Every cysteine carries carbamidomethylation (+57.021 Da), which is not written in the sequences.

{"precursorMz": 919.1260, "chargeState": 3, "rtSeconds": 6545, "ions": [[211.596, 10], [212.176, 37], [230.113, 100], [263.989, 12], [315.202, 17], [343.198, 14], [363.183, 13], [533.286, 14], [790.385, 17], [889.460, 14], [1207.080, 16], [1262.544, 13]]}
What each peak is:
- y3 +GMR, 363.183
- y5 +GL, 533.286
- y7 +QE, 790.385
- y8 +V, 889.460
- y11 +DEE, 1262.544
- y21 2+, 1207.080
- b3 +TGA, 230.113
- b4 +I, 343.198
- a4, 315.202
Sequence: TGAIPVIRDEQAEIDEEVQEGLGMR (prob. 90%)
Modifications: none | Chemical formula: C115H191N33O43S | Theoretical neutral mass: 2754.3494 Da | Error: +2.4 ppm | Explained intensity: 79% | Backbone bonds with an ion: 7 of 24 | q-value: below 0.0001 | Measured neutral mass: 2754.356 Da

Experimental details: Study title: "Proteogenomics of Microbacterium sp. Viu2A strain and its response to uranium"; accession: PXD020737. The analysed material came from Microbacterium sp. The sample: strain: Viu2A. Proteins were digested with trypsin. What were the spectra measured on? Q Exactive HF.